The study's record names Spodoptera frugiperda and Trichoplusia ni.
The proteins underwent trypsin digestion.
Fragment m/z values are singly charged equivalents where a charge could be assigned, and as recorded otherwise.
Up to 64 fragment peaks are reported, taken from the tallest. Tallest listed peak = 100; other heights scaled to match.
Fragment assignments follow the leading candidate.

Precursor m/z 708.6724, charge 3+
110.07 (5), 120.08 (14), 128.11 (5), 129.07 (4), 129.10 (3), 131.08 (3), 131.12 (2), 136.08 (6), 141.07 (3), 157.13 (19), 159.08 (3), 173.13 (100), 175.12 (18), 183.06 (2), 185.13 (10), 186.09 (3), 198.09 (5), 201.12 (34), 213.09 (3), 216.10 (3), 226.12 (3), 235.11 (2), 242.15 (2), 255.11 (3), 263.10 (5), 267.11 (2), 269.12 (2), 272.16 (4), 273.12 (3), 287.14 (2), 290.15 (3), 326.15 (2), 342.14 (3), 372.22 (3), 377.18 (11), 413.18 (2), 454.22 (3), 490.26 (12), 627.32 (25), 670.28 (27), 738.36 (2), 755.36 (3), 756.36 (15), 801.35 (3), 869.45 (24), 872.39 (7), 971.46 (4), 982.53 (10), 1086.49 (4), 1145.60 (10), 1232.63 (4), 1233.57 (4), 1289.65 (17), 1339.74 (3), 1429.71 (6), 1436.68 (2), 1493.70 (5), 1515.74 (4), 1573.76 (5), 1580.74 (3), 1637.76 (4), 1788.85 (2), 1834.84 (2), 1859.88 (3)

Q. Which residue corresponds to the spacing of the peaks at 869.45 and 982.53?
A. Spacing 113.08 -> leucine or isoleucine (L/I), residue mass 113.08.

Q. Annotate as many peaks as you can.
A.
110.07  imm H
129.07  int AG
131.08  int GT-CO
136.08  imm Y
141.07  int GT-H2O
157.13  int IA-CO
159.08  int GT
173.13  a2
175.12  y1
185.13  int IA
186.09  int AGG
198.09  int GGT-H2O
201.12  b2
216.10  int GGT
242.15  int IAG
267.11  int EH
272.16  b3
273.12  y2-NH3
287.14  int AGGT
290.15  y2
377.18  y3
490.26  y4
627.32  y5
738.36  y6-H2O
756.36  y6
869.45  y7
982.53  y8
1145.60  y9
1232.63  y10
1289.65  y11
1429.71  y13-CH4SO
1436.68  y12
1493.70  y13
1573.76  y15-CH4SO
1580.74  y14
1637.76  y15
1788.85  y18-CH4SO
1859.88  y19-CH4SO

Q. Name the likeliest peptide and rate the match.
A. SIAGGTGSGM[Oxidation]GSYILEHLSDR
Certainty: high

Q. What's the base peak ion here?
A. m/z 173.13 is labelled a2, which refers to the first 2 residues (SI), charge 1+, minus CO.

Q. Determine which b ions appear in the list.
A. b2 and b3.